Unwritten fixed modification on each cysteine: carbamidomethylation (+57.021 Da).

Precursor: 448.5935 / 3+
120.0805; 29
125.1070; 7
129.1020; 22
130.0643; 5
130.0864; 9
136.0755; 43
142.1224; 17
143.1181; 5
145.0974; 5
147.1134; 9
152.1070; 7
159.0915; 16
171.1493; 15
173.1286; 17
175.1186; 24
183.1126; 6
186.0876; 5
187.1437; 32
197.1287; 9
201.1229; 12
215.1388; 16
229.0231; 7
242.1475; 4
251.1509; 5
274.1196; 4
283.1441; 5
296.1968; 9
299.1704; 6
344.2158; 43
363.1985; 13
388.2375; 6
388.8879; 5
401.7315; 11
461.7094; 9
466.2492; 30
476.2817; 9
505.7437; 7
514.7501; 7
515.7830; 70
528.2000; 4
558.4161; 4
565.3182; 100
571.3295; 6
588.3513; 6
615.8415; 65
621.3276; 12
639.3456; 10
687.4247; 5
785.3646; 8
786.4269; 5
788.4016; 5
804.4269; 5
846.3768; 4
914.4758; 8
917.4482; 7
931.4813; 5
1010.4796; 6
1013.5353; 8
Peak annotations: 565.3182 y10++, 515.7830 y9++, 615.8415 y11++, 344.2158 y6++, 187.1437 a2, 466.2492 y8++, 175.1186 y1, 173.1286 TV-CO internal, 215.1388 b2, 201.1229 TV internal, 401.7315 y7++, 197.1287 b2-H2O, 296.1968 b3-H2O, 914.4758 y8-NH3, 388.2375 y3, 183.1126 TV-H2O internal, 588.3513 y5, 571.3295 y5-NH3, 931.4813 y8, 687.4247 y6
Shortlist:
#1 LTVVEDVTVGRR (confidence 0.99)
Chemical formula: C57H102N18O19 | Bonds covered: 9 of 11

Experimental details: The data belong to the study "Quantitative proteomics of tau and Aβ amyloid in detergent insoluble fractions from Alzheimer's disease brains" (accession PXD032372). The sample derives from Homo sapiens. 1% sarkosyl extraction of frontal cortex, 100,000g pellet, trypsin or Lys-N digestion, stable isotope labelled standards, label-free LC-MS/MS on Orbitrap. Recorded for this sample: material: frontal cortex; clinical group: Alzheimer's disease. The digest was prepared with trypsin. Instrument: Orbitrap Eclipse; fragmentation: HCD.